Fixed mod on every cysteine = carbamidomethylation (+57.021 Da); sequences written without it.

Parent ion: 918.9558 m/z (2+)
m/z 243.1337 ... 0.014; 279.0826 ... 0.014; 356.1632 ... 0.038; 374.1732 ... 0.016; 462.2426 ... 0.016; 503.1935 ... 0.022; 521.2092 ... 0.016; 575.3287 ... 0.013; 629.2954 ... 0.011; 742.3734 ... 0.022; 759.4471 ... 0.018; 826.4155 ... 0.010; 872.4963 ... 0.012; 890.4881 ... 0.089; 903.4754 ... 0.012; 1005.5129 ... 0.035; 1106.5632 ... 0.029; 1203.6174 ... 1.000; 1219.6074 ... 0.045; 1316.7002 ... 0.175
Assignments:
mz,ion
243.1337,b2
279.0826,MM[Oxidation] internal
356.1632,b3-H2O
374.1732,b3
462.2426,y3
503.1935,b4-H2O
521.2092,b4
575.3287,y4
629.2954,PTDMAL internal
759.4471,y6
890.4881,y7
1005.5129,y8
1106.5632,y9
1203.6174,y10
1316.7002,y11
Plausible peptides:
1. ELMM[Oxidation]LPTDMALLWTR, 0.99
Formula: C81H133N19O23S3
Mass error: -0.7 ppm
Share of listed intensity explained: 94%
Bond coverage: 10 of 14
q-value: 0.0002
Measured neutral mass: 1835.897 Da

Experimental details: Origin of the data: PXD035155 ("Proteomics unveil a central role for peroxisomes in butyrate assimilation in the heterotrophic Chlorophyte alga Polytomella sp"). The sample comes from Polytomella sp. SAG 198.80. Experimental condition: strain: SAG 198.80; material: cells; medium: HBP medium with butyrate (1 gC/L); time: exponential growth phase. Digestion: trypsin. The peptides were measured on Q Exactive HF.